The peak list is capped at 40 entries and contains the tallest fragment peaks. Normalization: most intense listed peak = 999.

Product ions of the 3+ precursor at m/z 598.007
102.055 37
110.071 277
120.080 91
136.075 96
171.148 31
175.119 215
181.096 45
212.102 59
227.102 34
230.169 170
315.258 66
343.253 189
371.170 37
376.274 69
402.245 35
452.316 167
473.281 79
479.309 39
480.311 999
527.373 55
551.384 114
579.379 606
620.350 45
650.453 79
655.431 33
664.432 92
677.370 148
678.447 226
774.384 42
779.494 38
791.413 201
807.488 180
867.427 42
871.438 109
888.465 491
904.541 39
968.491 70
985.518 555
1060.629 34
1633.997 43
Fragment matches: {"175.119": "y1", "402.245": "y3", "473.281": "y4", "620.350": "y5", "677.370": "y6", "791.413": "y7", "888.465": "y8", "985.518": "y9", "343.253": "b1", "480.311": "b2", "579.379": "b3", "678.447": "b4", "807.488": "b5", "904.541": "b6", "774.384": "y7-17", "871.438": "y8-17", "968.491": "y9-17", "315.258": "a1", "452.316": "a2", "551.384": "a3", "650.453": "a4", "779.494": "a5", "212.102": "internal PN", "227.102": "internal EP", "102.055": "imm. E", "110.071": "imm. H", "120.080": "imm. F", "230.169": "intact tag"}
Peptide call: [TMT6plex]-LHVVEPPNGFANLR 0.99
Modified residues: a TMT 6/10/11-plex tag on the N-terminus
Backbone bonds with an ion: 12 of 13
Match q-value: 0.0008
Neutral mass: 1790.999 Da

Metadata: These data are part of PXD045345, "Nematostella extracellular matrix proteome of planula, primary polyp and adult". This sample is of Nematostella vectensis origin. Sample conditions: material: decellularized mesoglea (extracellular matrix). Protease: trypsin. Instrument = Q Exactive.